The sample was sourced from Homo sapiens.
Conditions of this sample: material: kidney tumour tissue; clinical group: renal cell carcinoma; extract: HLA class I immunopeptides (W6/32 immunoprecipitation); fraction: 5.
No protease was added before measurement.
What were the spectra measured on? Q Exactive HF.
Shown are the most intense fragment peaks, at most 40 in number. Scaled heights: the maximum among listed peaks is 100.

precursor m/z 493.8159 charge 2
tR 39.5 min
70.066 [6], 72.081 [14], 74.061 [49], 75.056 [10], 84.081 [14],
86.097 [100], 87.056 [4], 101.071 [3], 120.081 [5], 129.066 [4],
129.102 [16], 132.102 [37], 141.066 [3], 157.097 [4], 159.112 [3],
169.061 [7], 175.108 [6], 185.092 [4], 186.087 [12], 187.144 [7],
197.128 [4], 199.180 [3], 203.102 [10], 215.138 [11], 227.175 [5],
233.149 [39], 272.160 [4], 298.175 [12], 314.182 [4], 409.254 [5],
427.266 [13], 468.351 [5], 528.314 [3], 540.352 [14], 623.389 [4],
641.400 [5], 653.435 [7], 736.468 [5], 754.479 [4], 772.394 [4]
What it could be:
- GQKLILTTL	firm
Mods: none | Calculated mass: 985.6172 Da | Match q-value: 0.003 | Protein: Protein lin-54 homolog (LIN54, Q6MZP7) | Residues: 137-145 | Protein's organism: Homo sapiens | Neutral mass: 985.617 Da
Fragment ions: 74.061 (Imm-T), 84.081 (Imm-K-NH3), 86.097 (Imm-L/I), 101.071 (Imm-Q), 132.102 (y_1), 169.061 (b_2-NH3), 175.108 (int TT-CO), 185.092 (int TT-H2O), 186.087 (b_2), 199.180 (int LI-CO), 203.102 (int TT), 215.138 (y_2-H2O), 227.175 (int LI), 233.149 (y_2), 314.182 (b_3), 409.254 (b_4-H2O), 427.266 (b_4), 468.351 (int KLIL), 540.352 (b_5), 653.435 (b_6), 736.468 (b_7-H2O), 754.479 (b_7)